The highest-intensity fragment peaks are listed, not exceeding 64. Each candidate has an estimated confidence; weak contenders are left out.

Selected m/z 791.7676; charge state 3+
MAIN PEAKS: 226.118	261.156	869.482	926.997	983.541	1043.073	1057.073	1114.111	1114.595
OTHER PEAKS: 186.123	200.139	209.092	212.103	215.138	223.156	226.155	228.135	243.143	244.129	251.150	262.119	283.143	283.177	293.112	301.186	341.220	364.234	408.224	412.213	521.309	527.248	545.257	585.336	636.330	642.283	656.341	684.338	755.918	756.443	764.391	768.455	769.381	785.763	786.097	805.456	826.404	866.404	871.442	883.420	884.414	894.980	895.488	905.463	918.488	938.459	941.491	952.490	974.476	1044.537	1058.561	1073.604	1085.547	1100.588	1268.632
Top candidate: LSRIDIANTLREQVQDLFNK
ID confidence: very likely
Runners-up: none
Formula: C103H173N31O33
Monoisotopic mass: 2372.2812 Da
Intensity explained: 56%
Bond coverage: 9 of 19
Observed mass: 2372.281 Da
What each peak is: 926.997 b16++ | 983.541 b17++ | 1057.073 b18++ | 261.156 y2+ | 1114.111 b19++ | 869.482 b15++ | 786.097 precursor-NH3+++ | 585.336 b5+ | 521.309 y4+ | 805.456 b14++ | 408.224 y3+ | 200.139 QV-CO internal | 244.129 y2-NH3+ | 755.918 b13++ | 228.135 QV internal | 243.143 y2-H2O+ | 918.488 b16-NH3++ | 785.763 precursor-H2O+++ | 895.488 y15++ iso1 | 215.138 TL internal | 764.391 y6+ | 894.980 y15++ | 262.119 FN internal | 952.490 y16++ | 636.330 y5+

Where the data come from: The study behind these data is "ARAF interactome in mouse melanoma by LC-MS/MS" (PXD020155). The sample was sourced from Mus musculus. Sample conditions: strain: NRAS-mutated mouse melanoma cells; material: cultured melanoma cells; medium: HAM F-12 with 10% fetal bovine serum; extract: anti-ARAF immunoprecipitation, on-bead tryptic digest. The proteins had been digested by trypsin. The fragmentation method was HCD, and the measurements were made on Q Exactive HF-X.